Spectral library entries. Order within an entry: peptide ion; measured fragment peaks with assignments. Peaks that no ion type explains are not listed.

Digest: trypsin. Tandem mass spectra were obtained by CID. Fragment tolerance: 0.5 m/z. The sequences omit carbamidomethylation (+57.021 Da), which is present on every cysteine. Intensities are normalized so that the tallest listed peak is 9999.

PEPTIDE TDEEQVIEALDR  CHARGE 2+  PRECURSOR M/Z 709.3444
-----
m=943.50 h=1196 (y8+)
m=815.28 h=3242 (y7+ or b7+)
m=716.17 h=1833 (y6+)
m=702.08 h=2597 (b6+)
m=700.49 h=9999 (p-H2O++)
m=604.12 h=1909 (y5+ 13C)
m=603.21 h=5590 (y5+)
m=474.13 h=3698 (y4+)
m=403.15 h=1334 (y3+)
-----
Probability: 99%

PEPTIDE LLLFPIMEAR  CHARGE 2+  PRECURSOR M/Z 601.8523
-----
m=977.27 h=1571 (y8+ 13C)
m=976.42 h=3217 (y8+)
m=864.34 h=1411 (y7+ 13C)
m=863.23 h=3257 (y7+)
m=717.20 h=5092 (y6+ 13C)
m=716.32 h=9999 (y6+)
m=592.79 h=2060 (p-H2O++)
m=545.44 h=669 (y9++)
m=487.19 h=2746 (b4+)
m=459.20 h=1959 (a4+)
m=432.26 h=690 (y7++)
m=358.60 h=915 (y6++)
m=340.16 h=2441 (b3+)
m=227.09 h=1914 (b2+)
m=199.14 h=1467 (a2+)
-----
Probability: 99%

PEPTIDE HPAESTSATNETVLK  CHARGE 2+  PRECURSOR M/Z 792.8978
-----
m=1420.50 h=212 (b14-H2O+)
m=1351.49 h=1479 (y13+ 13C)
m=1350.59 h=1681 (y13+)
m=1280.54 h=350 (y12+ 13C)
m=1279.49 h=547 (y12+)
m=1151.43 h=166 (y11+ 13C)
m=1150.62 h=266 (y11+)
m=962.39 h=237 (y9+)
m=804.52 h=291 (y7+)
m=784.85 h=3960 (p-NH3++)
m=784.10 h=9999 (p-H2O++)
m=753.25 h=211 (a8+)
m=724.50 h=3300 (y14++)
m=460.25 h=250 (y4+)
m=288.18 h=634 (b3-H2O+)
m=260.21 h=326 (y2+)
m=235.07 h=507 (b2+)
-----
Probability: 99%

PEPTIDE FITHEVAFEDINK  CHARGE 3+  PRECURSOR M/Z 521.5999
-----
m=799.35 h=839 (b7+ 13C)
m=798.39 h=2062 (b7+)
m=766.23 h=1402 (y6+ 13C)
m=765.30 h=2367 (y6+)
m=727.29 h=673 (b6+)
m=708.60 h=882 (y12++ or b12++)
m=651.91 h=9999 (y11++ or b11++)
m=618.21 h=2575 (y5+)
m=601.41 h=470 (y10++)
m=595.17 h=716 (b10++)
m=515.63 h=1118 (p-H2O+++)
m=489.15 h=2069 (y4+)
m=473.70 h=1930 (b8++)
m=399.80 h=2815 (b7++)
m=390.62 h=823 (b7-H2O++)
m=383.23 h=3813 (y6++)
m=374.14 h=918 (y3+)
m=261.07 h=1363 (y2+ or b2+)
-----
Probability: 99%